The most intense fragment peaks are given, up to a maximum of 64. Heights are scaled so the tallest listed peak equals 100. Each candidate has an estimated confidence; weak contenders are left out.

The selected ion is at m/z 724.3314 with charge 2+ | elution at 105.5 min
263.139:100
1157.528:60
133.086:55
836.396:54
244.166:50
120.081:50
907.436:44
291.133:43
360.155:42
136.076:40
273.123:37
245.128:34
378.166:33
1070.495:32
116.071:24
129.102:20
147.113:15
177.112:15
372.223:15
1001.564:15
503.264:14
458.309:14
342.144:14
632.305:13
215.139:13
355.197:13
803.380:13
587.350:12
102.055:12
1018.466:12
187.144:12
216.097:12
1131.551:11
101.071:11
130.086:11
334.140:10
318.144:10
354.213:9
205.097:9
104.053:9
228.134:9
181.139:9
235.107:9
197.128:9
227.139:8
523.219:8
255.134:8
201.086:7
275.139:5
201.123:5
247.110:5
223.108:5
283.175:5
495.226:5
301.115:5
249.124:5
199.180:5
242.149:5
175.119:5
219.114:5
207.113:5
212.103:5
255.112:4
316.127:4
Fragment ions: 147.113 = y1+, 244.166 = y2+, 372.223 = y3+, 503.264 = y4+, 632.305 = y5+, 836.396 = y7+, 907.436 = y8+, 1070.495 = y9+, 1157.528 = y10+, 291.133 = b2+, 378.166 = b3+, 129.102 = y1-H2O+, 130.086 = y1-NH3+, 227.139 = y2-NH3+, 354.213 = y3-H2O+, 355.197 = y3-NH3+, 273.123 = b2-H2O+, 360.155 = b3-H2O+, 523.219 = b4-H2O+, 116.071 = a1+, 263.139 = a2+, 205.097 = GF internal, 207.113 = FS-CO internal, 235.107 = FS internal, 316.127 = GFE-H2O internal, 334.140 = GFE internal, 101.071 = Q immonium, 102.055 = E immonium, 104.053 = M immonium, 120.081 = F immonium, 136.076 = Y immonium
Sequences that fit: {"(+42.01)-TFSYAGFEMQPK": "confident"}
PTMs: acetylation on the N-terminus | Formula: C67H94N14O20S | Calculated monoisotopic mass: 1446.6490 Da | Error: -0.5 ppm | Explained intensity: 70% | Bond coverage: 9 of 11 | Precursor neutral mass: 1446.648 Da | Order not shown by the fragments: T1-F2, G6-F7

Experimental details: Material from Homo sapiens was analysed. SILAC-labelled A549 cells stimulated with TNF-alpha; tryptic digests enriched for phosphopeptides (TiO2) or diGly peptides (anti-K-GG, SCX fractions); FLAG-TNF receptor complex pull-downs separated by SDS-PAGE with in-gel digestion; LC-MS/MS on Q Exactive. Experimental condition: strain: A549; material: cells; treatment: TNF-alpha; extract: FLAG-TNF receptor complex pull-down, in-gel digestion; method: SILAC labelling; fraction: 5. For digestion, trypsin was used. Dissociation method: HCD.